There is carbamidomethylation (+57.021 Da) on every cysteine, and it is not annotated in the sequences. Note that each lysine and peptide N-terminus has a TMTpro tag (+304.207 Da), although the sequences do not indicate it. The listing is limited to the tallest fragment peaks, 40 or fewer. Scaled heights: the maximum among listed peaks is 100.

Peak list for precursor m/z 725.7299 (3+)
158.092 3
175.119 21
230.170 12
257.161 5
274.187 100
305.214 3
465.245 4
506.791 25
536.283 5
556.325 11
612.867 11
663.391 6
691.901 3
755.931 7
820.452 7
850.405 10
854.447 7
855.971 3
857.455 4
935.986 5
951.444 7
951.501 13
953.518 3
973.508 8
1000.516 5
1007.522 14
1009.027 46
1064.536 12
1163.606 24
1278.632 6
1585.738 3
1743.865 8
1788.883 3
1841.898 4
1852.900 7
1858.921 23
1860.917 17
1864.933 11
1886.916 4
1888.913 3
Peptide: CKDVLTGQEFDVR, 0.99
Theoretical neutral mass: 2174.1651 Da | Intensity explained: 61% | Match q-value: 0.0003 | Source protein: Glycerol-3-phosphate dehydrogenase, mitochondrial (Gpd2, Q64521) | Organism: Mus musculus | Observed mass: 2174.168 Da
Assigned peaks: 158.092: y1-NH3, 175.119: y1, 257.161: y2-NH3, 274.187: y2, 305.214: cleaved tag, 465.245: b1, 506.791: b3 2+, 536.283: y4, 556.325: b4 2+, 612.867: b5 2+, 663.391: b6 2+, 691.901: b7 2+, 755.931: b8 2+, 820.452: b9 2+, 850.405: y7, 855.971: y12 2+, 951.444: y8, 951.501: b11 2+, 1064.536: y9, 1163.606: y10, 1278.632: y11

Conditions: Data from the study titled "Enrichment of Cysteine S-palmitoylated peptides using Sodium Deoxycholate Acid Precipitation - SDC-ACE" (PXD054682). Species listed for the study: Acyrthosiphon pisum and Mus musculus. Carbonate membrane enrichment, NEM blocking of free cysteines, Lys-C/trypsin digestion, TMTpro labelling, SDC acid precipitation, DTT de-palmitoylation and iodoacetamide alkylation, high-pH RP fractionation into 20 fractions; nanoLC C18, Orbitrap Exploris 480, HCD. Conditions of this sample: material: tissue membrane protein fraction (pooled TMT mix of six tissues); tmt channels: kidney, heart, brain, liver, brown adipose tissue, white adipose tissue (2 replicates each), tissue mixture; extract: SDC-ACE enriched de-palmitoylated peptides; method: TMTpro labelling, high pH RP fractionation, Orbitrap Exploris 480, HCD; fraction: high pH fraction 05. Digestion enzyme: trypsin. Fragmentation was done with HCD.